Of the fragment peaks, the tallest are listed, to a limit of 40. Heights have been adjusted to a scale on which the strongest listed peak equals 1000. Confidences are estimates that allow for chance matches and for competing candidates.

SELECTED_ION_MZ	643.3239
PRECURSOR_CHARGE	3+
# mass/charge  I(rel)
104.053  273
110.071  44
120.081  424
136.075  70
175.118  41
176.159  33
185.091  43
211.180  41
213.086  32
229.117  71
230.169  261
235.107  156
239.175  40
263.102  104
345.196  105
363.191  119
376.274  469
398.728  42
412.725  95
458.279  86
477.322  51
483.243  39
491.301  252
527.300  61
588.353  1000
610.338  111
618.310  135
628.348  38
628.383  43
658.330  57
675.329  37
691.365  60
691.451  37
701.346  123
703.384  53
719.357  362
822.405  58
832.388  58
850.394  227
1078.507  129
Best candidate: (+229.16)-DLC(+57.02)TMIDFDPDK(+229.16)
Estimated probability: 0.99
Theoretical neutral mass: 1926.9473 Da | Cleavages seen: 11 of 11 | Residues the ladder does not order: none
Fragment annotation: 588.353 = y3, 376.274 = y1, 120.081 = immonium F, 719.357 = b4, 104.053 = immonium M, 230.169 = intact tag, 491.301 = y2, 850.394 = b5, 235.107 = DF-CO internal, 618.310 = b3, 1078.507 = b7, 701.346 = b4-H2O, 345.196 = b1, 263.102 = DF internal, 458.279 = b2, 229.117 = ID internal, 691.365 = a4, 832.388 = b5-H2O, 822.405 = a5, 703.384 = y4, 185.091 = DP-CO internal, 483.243 = y6++, 213.086 = DP internal

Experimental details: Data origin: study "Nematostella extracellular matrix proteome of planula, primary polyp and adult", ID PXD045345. The sample material stems from Nematostella vectensis. Experimental condition: material: decellularized mesoglea (extracellular matrix). For digestion, trypsin was used. Acquisition instrument: Q Exactive.